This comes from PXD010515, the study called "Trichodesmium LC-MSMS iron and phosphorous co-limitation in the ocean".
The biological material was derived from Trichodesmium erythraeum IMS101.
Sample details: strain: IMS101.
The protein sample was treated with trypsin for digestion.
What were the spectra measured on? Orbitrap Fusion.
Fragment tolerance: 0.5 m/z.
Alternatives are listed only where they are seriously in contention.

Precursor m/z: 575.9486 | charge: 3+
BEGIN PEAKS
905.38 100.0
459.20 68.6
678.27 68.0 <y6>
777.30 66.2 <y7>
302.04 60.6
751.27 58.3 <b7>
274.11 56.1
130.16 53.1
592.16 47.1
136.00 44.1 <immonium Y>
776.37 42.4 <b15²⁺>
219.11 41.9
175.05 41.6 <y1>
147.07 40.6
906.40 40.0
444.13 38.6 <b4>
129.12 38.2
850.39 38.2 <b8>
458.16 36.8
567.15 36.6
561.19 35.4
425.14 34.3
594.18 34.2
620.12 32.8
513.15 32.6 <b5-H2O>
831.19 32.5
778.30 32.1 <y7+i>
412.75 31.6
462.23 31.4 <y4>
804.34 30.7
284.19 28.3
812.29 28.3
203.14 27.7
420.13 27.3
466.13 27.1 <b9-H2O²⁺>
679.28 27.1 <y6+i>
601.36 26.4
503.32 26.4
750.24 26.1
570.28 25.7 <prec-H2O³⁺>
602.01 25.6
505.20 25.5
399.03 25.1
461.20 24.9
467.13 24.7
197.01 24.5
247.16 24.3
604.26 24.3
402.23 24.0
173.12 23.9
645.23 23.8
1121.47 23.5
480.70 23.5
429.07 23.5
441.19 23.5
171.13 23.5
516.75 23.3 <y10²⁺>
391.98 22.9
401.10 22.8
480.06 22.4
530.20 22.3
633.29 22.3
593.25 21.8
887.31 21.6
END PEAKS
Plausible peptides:
1. EQVSSYGVVVTDETGR: secure
Calculated mass: 1724.8217 Da
Precursor error: +1.3 ppm
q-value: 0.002
Source protein: UTP--glucose-1-phosphate uridylyltransferase (cugP, Q116R9)
Residues: 149-164
Organism: Trichodesmium erythraeum
Order not fixed by the main ion series: E1-S4, S5-Y6, T11-D12, E13-G15